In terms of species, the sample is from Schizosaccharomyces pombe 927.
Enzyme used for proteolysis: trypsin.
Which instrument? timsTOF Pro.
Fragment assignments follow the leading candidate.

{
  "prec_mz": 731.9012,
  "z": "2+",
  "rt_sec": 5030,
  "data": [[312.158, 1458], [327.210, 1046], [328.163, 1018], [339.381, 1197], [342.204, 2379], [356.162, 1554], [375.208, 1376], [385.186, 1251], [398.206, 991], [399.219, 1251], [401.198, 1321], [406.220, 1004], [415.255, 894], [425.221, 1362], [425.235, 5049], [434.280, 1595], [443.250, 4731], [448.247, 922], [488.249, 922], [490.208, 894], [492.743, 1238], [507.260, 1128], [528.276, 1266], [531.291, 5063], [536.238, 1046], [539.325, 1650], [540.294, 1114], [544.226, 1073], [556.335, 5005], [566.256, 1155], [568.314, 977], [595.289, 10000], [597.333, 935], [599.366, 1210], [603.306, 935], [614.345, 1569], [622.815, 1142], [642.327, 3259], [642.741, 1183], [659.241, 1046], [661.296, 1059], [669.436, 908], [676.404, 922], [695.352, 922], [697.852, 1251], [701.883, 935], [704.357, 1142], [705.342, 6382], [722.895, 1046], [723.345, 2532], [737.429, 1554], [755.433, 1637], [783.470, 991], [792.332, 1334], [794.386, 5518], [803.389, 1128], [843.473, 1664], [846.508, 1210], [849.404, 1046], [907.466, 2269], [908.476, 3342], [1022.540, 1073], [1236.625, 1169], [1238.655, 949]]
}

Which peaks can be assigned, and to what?
595.289 = y5, 723.345 = y6, 794.386 = y7, 907.466 = y8, 1236.625 = y11, 342.204 = b3, 443.250 = b4, 556.335 = b5, 531.291 = y5-CH4SO, 843.473 = y8-CH4SO, 425.235 = b4-H2O, 415.255 = a4, 722.895 = p-H2O(2+)

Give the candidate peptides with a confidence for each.
ILDTLLAQPFGM[Oxidation]K
Certainty: 99%

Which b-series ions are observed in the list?
b3, b4 and b5.